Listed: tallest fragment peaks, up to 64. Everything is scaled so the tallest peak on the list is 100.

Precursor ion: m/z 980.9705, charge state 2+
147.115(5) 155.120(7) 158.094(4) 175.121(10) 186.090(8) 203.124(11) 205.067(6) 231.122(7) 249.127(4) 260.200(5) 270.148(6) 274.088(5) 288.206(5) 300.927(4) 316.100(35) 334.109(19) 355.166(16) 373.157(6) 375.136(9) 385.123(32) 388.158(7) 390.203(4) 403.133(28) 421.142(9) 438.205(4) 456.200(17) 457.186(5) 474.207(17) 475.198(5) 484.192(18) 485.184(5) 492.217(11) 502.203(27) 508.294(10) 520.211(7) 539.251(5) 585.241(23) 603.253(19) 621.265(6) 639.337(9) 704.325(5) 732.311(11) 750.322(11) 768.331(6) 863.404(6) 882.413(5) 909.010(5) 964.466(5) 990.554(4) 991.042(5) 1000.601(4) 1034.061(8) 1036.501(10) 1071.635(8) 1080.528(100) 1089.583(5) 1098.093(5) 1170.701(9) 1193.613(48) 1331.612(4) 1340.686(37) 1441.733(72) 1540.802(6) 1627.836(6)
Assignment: EGM[Oxidation]SVTFITPNEMGYLR [confident, 99%]
Mods: oxidation on M3; Chemical formula: C85H133N21O28S2; Calculated monoisotopic mass: 1959.9070 Da; Mass error: +9.9 ppm; Share of listed intensity explained: 62%; Stretches of unproven order: E1-M3, T9-E12, G14-Y15
Fragment assignments: 158.094 [y1-NH3]; 175.121 [y1]; 205.067 [GM[Oxidation] internal]; 249.127 [TF internal]; 288.206 [y2]; 316.100 [b3-H2O]; 334.109 [b3]; 375.136 [NEM internal]; 403.133 [b4-H2O]; 421.142 [b4]; 492.217 [a5]; 502.203 [b5-H2O]; 508.294 [y4]; 520.211 [b5]; 603.253 [b6-H2O]; 621.265 [b6]; 639.337 [y5]; 750.322 [b7-H2O]; 768.331 [b7]; 863.404 [b8-H2O]; 964.466 [b9-H2O]; 1080.528 [y9]; 1193.613 [y10]; 1340.686 [y11]; 1441.733 [y12]; 1540.802 [y13]; 1627.836 [y14]

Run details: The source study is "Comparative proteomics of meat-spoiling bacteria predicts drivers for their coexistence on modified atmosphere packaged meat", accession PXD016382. The sample: material: bacterial cells; medium: meat simulation medium; time: exponential growth phase. The digest was prepared with trypsin. Spectra were acquired by HCD fragmentation; the instrument was Q Exactive HF-X.